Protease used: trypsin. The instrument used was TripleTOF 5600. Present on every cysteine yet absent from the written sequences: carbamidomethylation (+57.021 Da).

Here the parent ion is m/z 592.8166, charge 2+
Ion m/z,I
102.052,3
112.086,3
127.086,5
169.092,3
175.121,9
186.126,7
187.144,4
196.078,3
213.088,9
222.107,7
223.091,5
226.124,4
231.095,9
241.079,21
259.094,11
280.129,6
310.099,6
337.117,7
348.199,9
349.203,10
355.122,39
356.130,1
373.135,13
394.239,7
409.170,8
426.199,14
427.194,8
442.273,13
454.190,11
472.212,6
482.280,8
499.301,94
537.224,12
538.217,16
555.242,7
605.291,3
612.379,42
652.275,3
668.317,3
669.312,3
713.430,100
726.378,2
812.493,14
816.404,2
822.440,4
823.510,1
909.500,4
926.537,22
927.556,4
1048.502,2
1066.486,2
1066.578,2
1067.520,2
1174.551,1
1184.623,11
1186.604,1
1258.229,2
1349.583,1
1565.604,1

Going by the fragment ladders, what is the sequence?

The precursor's neutral mass is 1183.619 Da, given m/z 592.8166 and charge 2+.

y-ion ladder, read starting at the C-terminus, from H2O plus a proton (19.018):
y1 175.121: +156.103 = R
y(n) 442.273: +267.152 = residues left unassigned
y(n) 499.301: +57.028 = G
y(n) 612.379: +113.078 = L/I
y(n) 713.430: +101.051 = T
y(n) 812.493: +99.063 = V
y(n) 926.537: +114.044 = N
From the final y ion to the full peptide (MH+): 258.09 = tentatively E + E

b series, N-terminal residue first, counted from a proton (1.007):
b2 259.094: +258.087 = tentatively E + E
b3 373.135: +114.041 = N
b4 472.212: +99.077 = V

From these steps alone: {258.087}NVTLG{267.152}R. L stands for leucine or isoleucine, which have the same mass.

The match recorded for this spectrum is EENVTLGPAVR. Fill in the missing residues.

EE weighs 258.085, for the gap of 258.087.
PAV weighs 267.158, for the gap of 267.152.
Total: 1183.620 Da calculated, 1183.619 Da from the precursor.

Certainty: confident
What each peak is: 713.430: y7 | 499.301: y5 | 612.379: y6 | 355.122: b3-18 | 926.537: y9 | 241.079: b2-18 | 812.493: y8 | 442.273: y4 | 373.135: b3 | 1184.623: precursor | 259.094: b2 | 454.190: b4-18 | 231.095: a2 | 175.121: y1 | 482.280: y5-17 | 555.242: b5-18 | 472.212: b4 | 909.500: y9-17 | 668.317: b6-18 | 669.312: b6-17 | 112.086: imm(R-17)